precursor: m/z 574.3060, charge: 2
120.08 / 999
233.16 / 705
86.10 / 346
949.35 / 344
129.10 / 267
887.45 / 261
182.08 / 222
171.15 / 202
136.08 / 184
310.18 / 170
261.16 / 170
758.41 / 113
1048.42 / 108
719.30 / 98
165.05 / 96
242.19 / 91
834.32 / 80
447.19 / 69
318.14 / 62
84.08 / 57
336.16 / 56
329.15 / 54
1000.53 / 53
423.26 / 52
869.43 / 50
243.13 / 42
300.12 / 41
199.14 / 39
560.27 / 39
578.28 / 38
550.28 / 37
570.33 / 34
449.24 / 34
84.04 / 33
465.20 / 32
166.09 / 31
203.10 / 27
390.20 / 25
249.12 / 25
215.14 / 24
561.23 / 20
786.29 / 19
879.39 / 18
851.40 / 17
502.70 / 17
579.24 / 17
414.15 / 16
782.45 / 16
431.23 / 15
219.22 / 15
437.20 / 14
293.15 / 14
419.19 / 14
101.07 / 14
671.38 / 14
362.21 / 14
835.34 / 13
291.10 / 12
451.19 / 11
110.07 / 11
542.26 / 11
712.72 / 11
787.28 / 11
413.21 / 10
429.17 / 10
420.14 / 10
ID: FLESTFLKY
Assignment confidence: almost certain, 99%
Also possible: nothing close
Chemical formula: C57H82N10O15
Monoisotopic mass: 1146.5961 Da
Bonds covered: 8 of 8
Protein match: Nuclear receptor-binding protein 2 (NRBP2, Q9NSY0)
Location: 488-496
Species: Homo sapiens
Order taken from the database: none
Labelled peaks: 84.04 is imm(E-H2O), 84.08 is imm(K-NH3), 86.10 is imm(L/I), 120.08 is imm(F), 136.08 is imm(Y), 182.08 is y1, 215.14 is int LE-CO, 233.16 is a2, 242.19 is int LK, 243.13 is int LE, 249.12 is int TF, 261.16 is b2, 293.15 is y2-NH3, 310.18 is y2, 318.14 is int STF-H2O, 336.16 is int STF, 362.21 is a3, 390.20 is b3, 423.26 is y3, 449.24 is int STFL, 465.20 is int ESTF, 550.28 is a5, 560.27 is b5-H2O, 570.33 is y4, 578.28 is b5, 671.38 is y5, 758.41 is y6, 869.43 is y7-H2O, 887.45 is y7, 1000.53 is y8

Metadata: The sample comes from Homo sapiens. Conditions of this sample: extract: MHC class I immunoprecipitated peptides. Prep note: protease digestion skipped. Data were collected on orbitrap.